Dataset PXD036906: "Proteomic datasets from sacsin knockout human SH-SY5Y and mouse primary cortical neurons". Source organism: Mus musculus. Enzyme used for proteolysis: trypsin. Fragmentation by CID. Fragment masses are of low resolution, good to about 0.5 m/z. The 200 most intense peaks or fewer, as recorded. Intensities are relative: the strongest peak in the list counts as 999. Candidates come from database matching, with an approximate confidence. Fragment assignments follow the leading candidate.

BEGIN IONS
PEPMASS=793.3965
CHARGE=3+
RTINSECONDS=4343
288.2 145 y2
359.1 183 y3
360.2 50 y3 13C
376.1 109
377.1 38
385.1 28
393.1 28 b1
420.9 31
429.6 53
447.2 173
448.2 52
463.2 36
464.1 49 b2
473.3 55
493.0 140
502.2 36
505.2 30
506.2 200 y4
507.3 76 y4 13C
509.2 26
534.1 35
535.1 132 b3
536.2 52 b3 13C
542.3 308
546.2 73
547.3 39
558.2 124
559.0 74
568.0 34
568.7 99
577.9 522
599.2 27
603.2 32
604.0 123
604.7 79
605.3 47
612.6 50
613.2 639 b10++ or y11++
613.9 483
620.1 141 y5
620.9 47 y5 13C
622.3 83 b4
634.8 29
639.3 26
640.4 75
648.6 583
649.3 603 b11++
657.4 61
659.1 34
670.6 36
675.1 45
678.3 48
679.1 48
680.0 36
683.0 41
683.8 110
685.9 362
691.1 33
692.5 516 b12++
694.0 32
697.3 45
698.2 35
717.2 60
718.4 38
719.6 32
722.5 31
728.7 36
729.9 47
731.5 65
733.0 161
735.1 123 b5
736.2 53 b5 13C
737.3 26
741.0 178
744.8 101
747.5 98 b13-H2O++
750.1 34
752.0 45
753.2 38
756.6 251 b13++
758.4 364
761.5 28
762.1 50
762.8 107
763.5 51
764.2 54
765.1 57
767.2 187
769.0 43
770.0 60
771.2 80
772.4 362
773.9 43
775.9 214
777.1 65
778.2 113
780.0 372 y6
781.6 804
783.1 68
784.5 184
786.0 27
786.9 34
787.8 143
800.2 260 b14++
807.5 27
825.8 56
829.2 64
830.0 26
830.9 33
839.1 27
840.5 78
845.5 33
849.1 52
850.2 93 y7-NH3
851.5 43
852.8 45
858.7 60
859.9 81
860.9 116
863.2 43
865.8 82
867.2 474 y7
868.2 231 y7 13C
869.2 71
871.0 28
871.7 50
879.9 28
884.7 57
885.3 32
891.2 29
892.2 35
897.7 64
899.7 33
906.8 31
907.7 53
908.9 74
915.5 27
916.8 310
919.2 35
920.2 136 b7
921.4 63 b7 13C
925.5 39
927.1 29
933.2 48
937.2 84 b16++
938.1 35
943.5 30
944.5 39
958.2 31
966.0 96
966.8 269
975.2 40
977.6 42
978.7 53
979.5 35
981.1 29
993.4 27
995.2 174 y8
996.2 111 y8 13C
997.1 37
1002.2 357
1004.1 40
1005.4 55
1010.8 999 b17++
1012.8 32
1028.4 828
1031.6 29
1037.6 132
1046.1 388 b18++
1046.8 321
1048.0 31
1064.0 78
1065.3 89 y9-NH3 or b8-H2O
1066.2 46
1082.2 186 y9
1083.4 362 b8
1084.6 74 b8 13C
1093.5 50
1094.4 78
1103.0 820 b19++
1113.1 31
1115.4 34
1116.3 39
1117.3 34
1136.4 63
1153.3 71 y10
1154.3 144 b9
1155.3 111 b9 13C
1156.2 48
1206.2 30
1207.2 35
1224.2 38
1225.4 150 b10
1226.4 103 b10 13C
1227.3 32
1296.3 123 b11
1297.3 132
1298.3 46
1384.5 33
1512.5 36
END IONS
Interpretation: [TMT6plex]-YAASLGQYAAASQSC[Carbamidomethyl]NFALR - 0.99
Calculated mass: 2377.1688 Da | Bonds covered: 18 of 19 | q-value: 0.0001 | Species: Mus musculus